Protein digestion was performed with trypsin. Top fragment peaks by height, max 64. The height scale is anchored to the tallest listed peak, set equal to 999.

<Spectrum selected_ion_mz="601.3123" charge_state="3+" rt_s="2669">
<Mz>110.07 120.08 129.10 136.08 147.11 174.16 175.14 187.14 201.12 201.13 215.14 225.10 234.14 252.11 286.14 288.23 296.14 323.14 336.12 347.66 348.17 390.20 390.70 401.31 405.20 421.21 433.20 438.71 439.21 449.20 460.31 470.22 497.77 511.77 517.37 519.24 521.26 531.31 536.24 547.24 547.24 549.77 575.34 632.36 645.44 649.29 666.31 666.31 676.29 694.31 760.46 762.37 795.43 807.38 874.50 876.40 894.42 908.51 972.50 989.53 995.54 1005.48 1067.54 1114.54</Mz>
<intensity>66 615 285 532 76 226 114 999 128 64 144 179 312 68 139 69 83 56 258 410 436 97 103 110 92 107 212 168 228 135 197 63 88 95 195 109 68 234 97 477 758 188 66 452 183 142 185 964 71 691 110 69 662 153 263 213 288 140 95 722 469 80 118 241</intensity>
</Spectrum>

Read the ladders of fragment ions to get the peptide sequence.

Taking the precursor at m/z 601.3123 with its charge of 3+, we get a neutral mass of 1800.915 Da.

Reading the y ions from the C-terminus, with water plus a proton (19.018) as the start:
y1 147.11: +128.09 = K
y2 234.14: +87.03 = S
y4 460.31: +226.17 = tentatively L/I + L/I
y5 575.34: +115.03 = D
y6 632.36: +57.02 = G
y7 795.43: +163.07 = Y
y8 908.51: +113.08 = L/I
y9 995.54: +87.03 = S
Subtracting the last y ion from MH+: 806.38 = a stretch of undetermined residues

Start at 1.007 (a proton) and follow the b series from the N-terminus:
b2 225.10: +224.09 = perhaps H + S (order unknown)
b3 296.14: +71.04 = A
b4 433.20: +137.06 = H
b5 547.24: +114.04 = N
b6 694.31: +147.07 = F
b7 807.38: +113.07 = L/I
b8 894.42: +87.04 = S

Sequence with mass gaps: [gap 224.09]AHNFLSLYGD[gap 226.17]SK. Any L could be I.

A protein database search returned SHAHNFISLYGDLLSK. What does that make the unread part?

224.09: SH, 224.091 by calculation
226.17: LL, 226.168 by calculation
The whole peptide comes to 1800.916 Da, against 1800.915 measured.

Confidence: secure, 99%
Annotated peaks:
666.31  a6
694.31  b6
795.43  y7
120.08  immonium F
136.08  immonium Y
547.24  b5
995.54  y9
632.36  y6
347.66  b6++
234.14  y2
894.42  b8
129.10  y1-H2O
336.12  internal YGD
433.20  b4
460.31  y4
225.10  b2
438.71  b8-H2O++
807.38  b7
908.51  y8
286.14  internal GDL
449.20  internal LYGD
201.12  internal IS
519.24  a5
421.21  internal SLYG
405.20  a4
296.14  b3
147.11  y1
676.29  b6-H2O
252.11  internal HN
575.34  y5
110.07  immonium H
470.22  internal AHNF
323.14  internal AHN